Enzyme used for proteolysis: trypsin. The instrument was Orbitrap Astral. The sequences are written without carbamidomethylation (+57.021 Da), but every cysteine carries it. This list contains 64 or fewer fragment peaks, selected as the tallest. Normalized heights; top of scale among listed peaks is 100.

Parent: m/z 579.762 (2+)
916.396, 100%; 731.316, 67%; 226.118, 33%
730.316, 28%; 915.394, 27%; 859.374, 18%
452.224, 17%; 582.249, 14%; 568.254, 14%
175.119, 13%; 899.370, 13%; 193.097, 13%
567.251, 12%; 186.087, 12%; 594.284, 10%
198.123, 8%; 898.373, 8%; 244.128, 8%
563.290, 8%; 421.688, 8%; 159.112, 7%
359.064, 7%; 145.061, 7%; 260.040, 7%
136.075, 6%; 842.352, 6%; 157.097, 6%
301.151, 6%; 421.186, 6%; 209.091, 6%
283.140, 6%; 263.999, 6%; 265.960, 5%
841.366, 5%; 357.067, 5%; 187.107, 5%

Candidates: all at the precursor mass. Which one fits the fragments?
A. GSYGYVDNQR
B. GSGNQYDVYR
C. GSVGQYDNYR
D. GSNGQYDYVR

C, namely GSVGQYDNYR. A count of matched b and y ions gives 2 for A, 2 for B, 8 for C and 2 for D.

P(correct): 99%
Fragment ions: {"imm. Y": 136.075, "b2+": 145.061, "y1+": 175.119, "b3-H2O+": 226.118, "b3+": 244.128, "b4-H2O+": 283.140, "b4+": 301.151, "y3+": 452.224, "y4+": 567.251, "y5+": 730.316, "y7-NH3+": 898.373, "y7+": 915.394}